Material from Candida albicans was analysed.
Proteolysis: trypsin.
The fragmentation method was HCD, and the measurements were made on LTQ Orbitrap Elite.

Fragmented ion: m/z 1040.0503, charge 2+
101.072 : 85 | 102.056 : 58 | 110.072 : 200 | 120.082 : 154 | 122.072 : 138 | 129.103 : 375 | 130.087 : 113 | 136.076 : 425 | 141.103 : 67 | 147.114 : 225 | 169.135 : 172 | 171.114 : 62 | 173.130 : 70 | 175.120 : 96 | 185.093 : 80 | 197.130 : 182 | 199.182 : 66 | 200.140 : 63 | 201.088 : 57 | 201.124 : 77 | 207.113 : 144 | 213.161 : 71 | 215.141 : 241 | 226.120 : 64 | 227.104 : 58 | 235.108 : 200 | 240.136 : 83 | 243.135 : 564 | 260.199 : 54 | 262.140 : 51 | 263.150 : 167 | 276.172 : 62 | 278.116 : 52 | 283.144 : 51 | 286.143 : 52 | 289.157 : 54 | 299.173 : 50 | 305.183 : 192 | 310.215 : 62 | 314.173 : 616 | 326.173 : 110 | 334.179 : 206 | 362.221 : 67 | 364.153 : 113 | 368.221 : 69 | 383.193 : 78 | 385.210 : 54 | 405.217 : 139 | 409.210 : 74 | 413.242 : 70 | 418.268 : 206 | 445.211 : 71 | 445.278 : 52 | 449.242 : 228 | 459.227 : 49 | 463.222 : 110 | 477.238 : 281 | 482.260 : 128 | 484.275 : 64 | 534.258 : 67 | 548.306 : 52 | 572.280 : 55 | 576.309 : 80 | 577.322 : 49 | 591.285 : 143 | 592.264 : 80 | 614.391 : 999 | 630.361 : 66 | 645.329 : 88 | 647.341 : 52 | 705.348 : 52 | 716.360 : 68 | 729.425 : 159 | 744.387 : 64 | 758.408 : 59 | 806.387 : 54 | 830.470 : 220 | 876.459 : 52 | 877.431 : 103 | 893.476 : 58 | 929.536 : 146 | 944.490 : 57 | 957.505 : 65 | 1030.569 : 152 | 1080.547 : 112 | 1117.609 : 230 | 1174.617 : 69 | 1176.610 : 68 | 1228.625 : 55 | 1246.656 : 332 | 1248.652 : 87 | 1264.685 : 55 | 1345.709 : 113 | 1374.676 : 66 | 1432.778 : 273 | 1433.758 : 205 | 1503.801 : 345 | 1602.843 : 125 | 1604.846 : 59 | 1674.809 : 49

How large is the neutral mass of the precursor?
From (m/z − 1.00728) × 2 we get 2078.086 Da.

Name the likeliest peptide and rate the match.
LEAYVASVESTVTDPVLSAK, firm

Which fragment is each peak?
imm E: 102.056
y1-H2O+: 129.103
y1-NH3+: 130.087
imm Y: 136.076
y1+: 147.114
int(PV-CO): 169.135
int(VA): 171.114
int(PV): 197.130
y2-H2O+: 200.140
int(EA): 201.088
y2-NH3+: 201.124
int(AY-CO): 207.113
int(VL): 213.161
a2+: 215.141
int(AY): 235.108
b2+: 243.135
y3+: 305.183
int(PVL): 310.215
b3+: 314.173
int(AYV): 334.179
int(EAY): 364.153
int(AYVA): 405.217
y4+: 418.268
a4+: 449.242
b4-H2O+: 459.227
int(EAYV): 463.222
b4+: 477.238
b5+: 576.309
y6+: 614.391
b6+: 647.341
b7-H2O+: 716.360
y7+: 729.425
y8+: 830.470
y9+: 929.536
b9-H2O+: 944.490
y10+: 1030.569
y11+: 1117.609
y12-H2O+: 1228.625
y12+: 1246.656
y13+: 1345.709
y14+: 1432.778
y15+: 1503.801
y16+: 1602.843

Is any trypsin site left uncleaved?
Count: 0.

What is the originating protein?
Hsp70 chaperone Ssb (SSB1, Q5A397), residues 546 to 565.